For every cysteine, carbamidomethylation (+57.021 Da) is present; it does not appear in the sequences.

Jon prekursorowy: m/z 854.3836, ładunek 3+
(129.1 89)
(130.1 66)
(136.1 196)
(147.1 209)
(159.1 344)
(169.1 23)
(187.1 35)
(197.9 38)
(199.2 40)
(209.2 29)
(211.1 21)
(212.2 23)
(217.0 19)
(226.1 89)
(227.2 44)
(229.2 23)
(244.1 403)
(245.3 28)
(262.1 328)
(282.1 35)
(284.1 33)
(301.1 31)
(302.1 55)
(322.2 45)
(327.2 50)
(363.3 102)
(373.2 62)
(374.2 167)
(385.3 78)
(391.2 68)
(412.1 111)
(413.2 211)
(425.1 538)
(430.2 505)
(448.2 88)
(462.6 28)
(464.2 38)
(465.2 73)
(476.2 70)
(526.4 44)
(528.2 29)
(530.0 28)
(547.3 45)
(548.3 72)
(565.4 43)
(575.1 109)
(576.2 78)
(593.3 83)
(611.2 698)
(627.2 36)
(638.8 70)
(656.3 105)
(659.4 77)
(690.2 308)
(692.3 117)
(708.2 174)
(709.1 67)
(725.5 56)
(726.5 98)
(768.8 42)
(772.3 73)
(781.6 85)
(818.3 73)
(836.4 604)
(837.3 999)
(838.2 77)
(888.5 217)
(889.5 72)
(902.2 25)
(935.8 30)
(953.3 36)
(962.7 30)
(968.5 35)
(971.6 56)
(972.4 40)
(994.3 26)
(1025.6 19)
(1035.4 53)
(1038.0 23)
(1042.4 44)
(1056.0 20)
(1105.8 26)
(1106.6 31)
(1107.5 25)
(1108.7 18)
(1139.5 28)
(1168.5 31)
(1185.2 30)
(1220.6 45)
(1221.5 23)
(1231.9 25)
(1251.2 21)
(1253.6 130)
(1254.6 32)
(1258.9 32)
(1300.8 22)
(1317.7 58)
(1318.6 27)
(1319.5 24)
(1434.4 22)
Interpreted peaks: 147.1 y1 +K | 262.1 y2 +D | 971.6 y16++ | 448.2 b7++ | 1042.4 b8 +F | 1139.5 b9 +P | 1253.6 b10 +N | 781.6 b13++ +PNP | 129.1 y1-H2O | 244.1 y2-H2O | 187.1 b2-H2O | 136.1 Y immonium | 1254.6 b10 13C
Best candidate: M(ox)GKERYNFPNPNPFVEDDMDK selected as M+2
Conf.: 99%
Alternatives: none found
Explained intensity: 17%; Bond coverage: 8 of 20; Protein: Eukaryotic translation initiation factor 3 subunit D (EIF3D, O15371); Residues: 330-350; Protein's organism: Homo sapiens; Observed mass: 2560.129 Da (M+2 peak)

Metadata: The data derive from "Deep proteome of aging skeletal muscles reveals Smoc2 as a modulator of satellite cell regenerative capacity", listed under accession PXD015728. Organism of origin: Homo sapiens. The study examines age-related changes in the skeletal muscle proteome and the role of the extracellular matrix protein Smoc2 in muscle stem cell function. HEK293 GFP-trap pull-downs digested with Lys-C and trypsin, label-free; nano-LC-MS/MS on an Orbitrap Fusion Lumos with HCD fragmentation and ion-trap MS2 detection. Peptides were generated by digestion with trypsin. Instrument for these spectra: Orbitrap Fusion Lumos. Fragment masses are of low resolution, good to about 0.5 m/z.